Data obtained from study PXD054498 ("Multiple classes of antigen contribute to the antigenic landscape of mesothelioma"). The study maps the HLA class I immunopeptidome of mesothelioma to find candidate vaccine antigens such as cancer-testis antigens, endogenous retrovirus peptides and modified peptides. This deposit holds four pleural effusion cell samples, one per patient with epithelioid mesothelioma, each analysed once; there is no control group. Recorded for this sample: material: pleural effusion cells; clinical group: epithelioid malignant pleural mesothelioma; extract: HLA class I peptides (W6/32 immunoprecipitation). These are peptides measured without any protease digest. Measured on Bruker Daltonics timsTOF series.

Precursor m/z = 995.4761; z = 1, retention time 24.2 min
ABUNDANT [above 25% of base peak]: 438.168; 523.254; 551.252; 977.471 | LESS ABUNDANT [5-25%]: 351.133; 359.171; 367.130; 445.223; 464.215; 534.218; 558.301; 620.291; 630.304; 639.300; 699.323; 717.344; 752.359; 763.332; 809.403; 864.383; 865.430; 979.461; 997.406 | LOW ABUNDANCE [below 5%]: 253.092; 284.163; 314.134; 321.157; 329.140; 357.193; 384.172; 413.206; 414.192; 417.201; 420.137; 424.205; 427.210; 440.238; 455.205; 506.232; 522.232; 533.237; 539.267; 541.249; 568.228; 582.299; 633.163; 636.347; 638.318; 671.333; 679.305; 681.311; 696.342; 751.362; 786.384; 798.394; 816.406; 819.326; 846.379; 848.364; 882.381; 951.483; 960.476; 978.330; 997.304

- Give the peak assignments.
  445.22 → y4
558.30 → y5 +L
253.09 → b2 +DH
367.13 → b3 +N
438.17 → b4 +A
551.25 → b5 +L
763.33 → b7 +PD
864.38 → b8 +T
427.21 → y4-18
533.24 → b5-18
534.22 → b5-17
630.30 → b6-18
846.38 → b8-18
523.25 → a5
977.47 → parent-18
314.13 → internal PDT

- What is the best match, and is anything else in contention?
  DHNALPDTL
Reliability: high

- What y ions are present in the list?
  y4 and y5.

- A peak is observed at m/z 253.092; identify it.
  m/z 253.092 represents b2, namely the first 2 residues (DH), charge 1+.

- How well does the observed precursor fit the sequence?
  The error is -3.2 ppm relative to the theoretical m/z of 995.4793.